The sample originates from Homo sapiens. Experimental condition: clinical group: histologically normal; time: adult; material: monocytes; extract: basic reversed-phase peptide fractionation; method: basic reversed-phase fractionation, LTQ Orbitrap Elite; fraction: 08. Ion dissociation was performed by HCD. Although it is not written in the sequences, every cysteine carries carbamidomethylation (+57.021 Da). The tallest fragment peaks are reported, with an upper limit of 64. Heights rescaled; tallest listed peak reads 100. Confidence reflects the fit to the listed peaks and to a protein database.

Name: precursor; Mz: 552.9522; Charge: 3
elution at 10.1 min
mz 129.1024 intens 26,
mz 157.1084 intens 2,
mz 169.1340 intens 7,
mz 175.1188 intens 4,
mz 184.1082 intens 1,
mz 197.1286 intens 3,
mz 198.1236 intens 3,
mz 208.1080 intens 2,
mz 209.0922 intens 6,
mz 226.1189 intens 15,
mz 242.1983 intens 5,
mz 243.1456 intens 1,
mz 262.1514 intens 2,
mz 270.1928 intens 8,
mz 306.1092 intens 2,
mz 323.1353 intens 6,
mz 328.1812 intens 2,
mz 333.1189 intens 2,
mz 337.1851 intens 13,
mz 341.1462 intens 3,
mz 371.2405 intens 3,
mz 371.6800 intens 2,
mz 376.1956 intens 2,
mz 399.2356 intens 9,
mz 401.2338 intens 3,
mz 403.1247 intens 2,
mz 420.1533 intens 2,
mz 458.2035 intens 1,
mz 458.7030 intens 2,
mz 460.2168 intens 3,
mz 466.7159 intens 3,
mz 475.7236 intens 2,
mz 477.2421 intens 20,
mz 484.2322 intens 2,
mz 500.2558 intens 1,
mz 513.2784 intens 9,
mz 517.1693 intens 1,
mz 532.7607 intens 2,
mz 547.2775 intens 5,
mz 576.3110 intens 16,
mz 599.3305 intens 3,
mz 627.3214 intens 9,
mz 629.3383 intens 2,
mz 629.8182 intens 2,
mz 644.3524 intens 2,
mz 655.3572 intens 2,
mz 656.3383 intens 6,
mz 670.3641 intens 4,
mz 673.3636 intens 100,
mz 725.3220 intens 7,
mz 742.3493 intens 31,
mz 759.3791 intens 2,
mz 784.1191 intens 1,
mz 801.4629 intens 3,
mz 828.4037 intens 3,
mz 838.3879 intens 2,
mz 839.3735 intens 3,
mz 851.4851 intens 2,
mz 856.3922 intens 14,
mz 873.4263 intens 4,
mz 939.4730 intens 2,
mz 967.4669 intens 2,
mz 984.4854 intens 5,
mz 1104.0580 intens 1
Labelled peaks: y1-H2O (157.11); internal-PV-CO (169.13); y1 (175.12); internal-PV (197.13); a2 (242.20); internal-NK (243.15); y2 (262.15); b2 (270.19); y6-H2O++ (328.18); y6++ (337.19); a3 (371.24); b6++ (371.68); y3 (376.20); b3 (399.24); y7++ (401.23); y4-NH3 (460.22); y4 (477.24); b8-NH3++ (484.23); b4 (513.28); b9-NH3++ (532.76); p-NH3+++ (547.28); y5 (576.31); a5 (599.33); b5 (627.32); y6-H2O (655.36); y6-NH3 (656.34); y6 (673.36); b6-NH3 (725.32); b6 (742.35); y7 (801.46); b7-H2O (838.39); b7-NH3 (839.37); b7 (856.39); b8-NH3 (967.47); b8 (984.49)
Putative IDs:
1) RLENNDNKPVTNSR - very high
PTMs: none
Formula: C66H113N25O25
Calculated monoisotopic mass: 1655.8339 Da
Bond coverage: 12 of 13
Neutral mass: 1655.835 Da
Order not fixed by the main ion series: R1-L2